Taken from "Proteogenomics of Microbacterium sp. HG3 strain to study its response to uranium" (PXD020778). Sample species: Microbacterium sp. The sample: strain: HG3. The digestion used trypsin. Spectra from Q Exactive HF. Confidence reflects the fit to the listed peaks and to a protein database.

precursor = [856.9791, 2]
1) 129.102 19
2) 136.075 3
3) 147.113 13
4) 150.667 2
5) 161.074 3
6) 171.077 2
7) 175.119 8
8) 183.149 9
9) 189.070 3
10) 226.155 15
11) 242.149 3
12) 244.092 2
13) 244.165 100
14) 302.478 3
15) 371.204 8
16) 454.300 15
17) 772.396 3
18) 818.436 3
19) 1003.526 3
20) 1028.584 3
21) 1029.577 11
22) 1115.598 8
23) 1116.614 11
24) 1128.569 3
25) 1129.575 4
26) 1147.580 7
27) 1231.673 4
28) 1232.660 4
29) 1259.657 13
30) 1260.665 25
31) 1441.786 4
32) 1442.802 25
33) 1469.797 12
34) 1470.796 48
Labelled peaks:
- 147.113: y1 +K
- 244.165: y2 +P
- 454.300: y4 +PI
- 371.204: b3 +RVD
- 772.396: b7
- 1259.657: b12
- 1469.797: b14 +PI
- 129.102: y1-18
- 226.155: y2-18
- 1128.569: b11-18
- 1231.673: a12
Best hit: RVDSVSQSLSSLPIPK - good, 90%
Formula: C74H129N21O25
Theoretical neutral mass: 1711.9468 Da
Share of listed intensity explained: 51%
Backbone bonds with an ion: 5 of 15
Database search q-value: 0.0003